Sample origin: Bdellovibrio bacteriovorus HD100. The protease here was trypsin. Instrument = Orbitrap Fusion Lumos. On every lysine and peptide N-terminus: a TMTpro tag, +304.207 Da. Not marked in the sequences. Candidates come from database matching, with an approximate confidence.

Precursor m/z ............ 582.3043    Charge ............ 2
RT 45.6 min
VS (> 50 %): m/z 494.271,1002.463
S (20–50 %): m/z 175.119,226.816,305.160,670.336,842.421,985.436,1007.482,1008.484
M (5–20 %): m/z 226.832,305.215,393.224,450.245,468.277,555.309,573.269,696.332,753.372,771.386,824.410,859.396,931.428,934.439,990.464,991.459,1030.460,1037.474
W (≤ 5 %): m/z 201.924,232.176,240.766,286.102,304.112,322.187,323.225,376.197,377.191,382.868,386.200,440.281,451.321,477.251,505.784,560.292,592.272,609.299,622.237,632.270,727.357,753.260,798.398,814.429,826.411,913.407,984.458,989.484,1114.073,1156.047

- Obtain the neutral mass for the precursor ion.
  Neutral mass = 2 × (m/z − 1.00728) = 1162.594 Da.

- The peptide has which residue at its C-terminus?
  R, arginine.

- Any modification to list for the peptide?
  The answer is no.

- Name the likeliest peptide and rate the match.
  YSDTAFR (prob. 0.99)

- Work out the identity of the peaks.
  175.119	y1
286.102	internal SDT-H2O
304.112	internal SDT
305.160	y2-NH3
305.215	whole tag
322.187	y2
376.197	y3-NH3
393.224	y3
440.281	a1
468.277	b1
494.271	y4
555.309	b2
592.272	y5-NH3
609.299	y5
670.336	b3
696.332	y6
753.372	b4-H2O
771.386	b4
814.429	a5
824.410	b5-H2O
842.421	b5
989.484	b6

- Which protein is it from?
  DNA 3'-5' helicase (Bd3139, Q6MIL6), residues 943 to 949.

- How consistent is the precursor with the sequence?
  Referenced to the computed m/z of 582.3044, the error is -0.2 ppm.